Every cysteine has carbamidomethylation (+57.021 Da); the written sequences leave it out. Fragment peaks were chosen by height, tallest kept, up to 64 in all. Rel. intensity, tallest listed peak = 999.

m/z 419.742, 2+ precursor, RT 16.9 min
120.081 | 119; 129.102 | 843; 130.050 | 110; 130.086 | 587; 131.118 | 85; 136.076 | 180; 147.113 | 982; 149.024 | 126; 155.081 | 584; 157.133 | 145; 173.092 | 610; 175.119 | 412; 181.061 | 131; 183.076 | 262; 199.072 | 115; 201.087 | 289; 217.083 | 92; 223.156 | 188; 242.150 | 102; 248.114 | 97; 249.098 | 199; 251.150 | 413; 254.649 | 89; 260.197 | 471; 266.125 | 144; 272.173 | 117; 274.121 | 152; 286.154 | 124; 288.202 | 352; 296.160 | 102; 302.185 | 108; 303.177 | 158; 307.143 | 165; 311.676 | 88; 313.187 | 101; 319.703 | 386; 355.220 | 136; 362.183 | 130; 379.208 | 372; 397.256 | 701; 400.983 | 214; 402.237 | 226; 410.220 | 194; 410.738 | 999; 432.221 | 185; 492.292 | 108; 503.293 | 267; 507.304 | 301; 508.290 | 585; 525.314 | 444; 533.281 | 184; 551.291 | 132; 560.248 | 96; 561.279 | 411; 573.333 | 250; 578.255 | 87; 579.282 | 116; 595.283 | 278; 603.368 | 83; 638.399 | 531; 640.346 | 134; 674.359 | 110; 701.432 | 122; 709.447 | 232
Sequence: EALQHIK
P(correct): 99%
Modifications: none; Backbone bonds with an ion: 6 of 6; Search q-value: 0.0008; Protein: Complement C3 (LOC127354389, A0A8C4HN87); Neutral mass: 837.469 Da; Residues whose order the peaks leave open: none
What each peak is:
129.10: y1-H2O
130.09: y1-NH3
147.11: y1
173.09: a2
183.08: b2-H2O
201.09: b2
223.16: internal-HI-CO
242.15: internal-LQ
251.15: internal-HI
254.65: y4-NH3^2
260.20: y2
266.13: internal-QH
296.16: b3-H2O
313.19: internal-ALQ
319.70: y5^2
355.22: y6^2
379.21: internal-LQH
397.26: y3
410.74: precursor-H2O^2
492.29: internal-LQHI
507.30: y4-H2O
508.29: y4-NH3
525.31: y4
561.28: b5-H2O
638.40: y5
674.36: b6-H2O

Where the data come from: The sample originates from Dicentrarchus labrax. Conditions of this sample: material: blood serum. Digestion of the proteins employed trypsin. Instrument = Orbitrap Exploris 480.